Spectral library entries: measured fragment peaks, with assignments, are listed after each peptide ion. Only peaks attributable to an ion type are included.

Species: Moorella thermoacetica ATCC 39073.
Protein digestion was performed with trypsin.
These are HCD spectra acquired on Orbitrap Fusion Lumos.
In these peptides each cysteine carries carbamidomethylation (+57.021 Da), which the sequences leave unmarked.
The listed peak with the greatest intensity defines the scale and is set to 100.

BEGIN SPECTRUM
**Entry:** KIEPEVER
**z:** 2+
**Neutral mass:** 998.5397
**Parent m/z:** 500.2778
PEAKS
• (158.092,15%) y1-17
• (175.119,100%) y1
• (215.139,16%) int IE-28
• (225.160,5%) b2-17
• (227.103,6%) int EP
• (242.186,5%) b2
• (243.134,11%) int IE
• (315.167,5%) y5^2
• (353.219,7%) b3-18
• (371.232,8%) b3
• (385.219,5%) y3-18
• (403.231,12%) y3
• (436.232,9%) y7^2
• (491.763,5%) prec-17^2
• (492.267,6%) prec-17^2+i
• (532.270,5%) y4
• (612.296,5%) y5-17
• (629.325,93%) y5
• (740.358,13%) y6-18
• (758.370,65%) y6
• (871.453,40%) y7
END SPECTRUM
Estimated confidence: 99%

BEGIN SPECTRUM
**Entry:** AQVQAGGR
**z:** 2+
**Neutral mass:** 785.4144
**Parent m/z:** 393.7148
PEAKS
• (157.110,7%) y1-18
• (158.093,4%) y1-17
• (172.108,4%) a2
• (175.118,6%) y1
• (183.077,29%) b2-17
• (200.103,53%) b2
• (289.163,15%) y3
• (299.172,8%) b3
• (343.170,6%) y4-17
• (360.199,36%) y4
• (471.232,17%) y5-17
• (488.258,50%) y5
• (587.326,100%) y6
• (698.361,15%) y7-17
END SPECTRUM
Estimated confidence: 99%

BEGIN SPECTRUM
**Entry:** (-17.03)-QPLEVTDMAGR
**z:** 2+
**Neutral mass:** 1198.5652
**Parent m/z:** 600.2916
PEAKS
• (173.129,6%) int VT-28
• (175.119,16%) y1
• (181.097,6%) a2
• (201.123,10%) int VT
• (209.091,9%) b2
• (215.139,17%) int LE-28
• (229.118,8%) int EV
• (232.141,9%) y2
• (243.134,49%) int LE
• (294.181,18%) a3
• (303.177,9%) y3
• (322.177,4%) b3
• (342.203,9%) int LEV
• (423.224,12%) a4
• (434.219,29%) y4
• (451.219,21%) b4
• (549.247,23%) y5
• (550.282,4%) b5
• (650.294,100%) y6
• (749.361,65%) y7
• (860.391,9%) y8-18
• (878.403,16%) y8
• (991.484,8%) y9
END SPECTRUM
Estimated confidence: 99%

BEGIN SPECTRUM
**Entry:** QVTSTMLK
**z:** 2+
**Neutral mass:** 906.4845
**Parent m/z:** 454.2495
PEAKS
• (129.103,80%) y1-18
• (130.087,67%) y1-17
• (147.113,100%) y1
• (200.139,65%) a2
• (210.124,25%) b2-18
• (211.108,16%) b2-17
• (228.135,61%) b2
• (260.197,73%) y2
• (272.125,22%) int TST-18
• (290.135,14%) int TST
• (312.155,25%) b3-17
• (391.241,29%) y3
• (421.175,15%) int TSTM
• (445.247,47%) prec-18^2
• (492.287,37%) y4
• (499.250,33%) b5-18
• (579.318,66%) y5
• (630.289,30%) b6-18
• (680.366,91%) y6
END SPECTRUM
Estimated confidence: 99%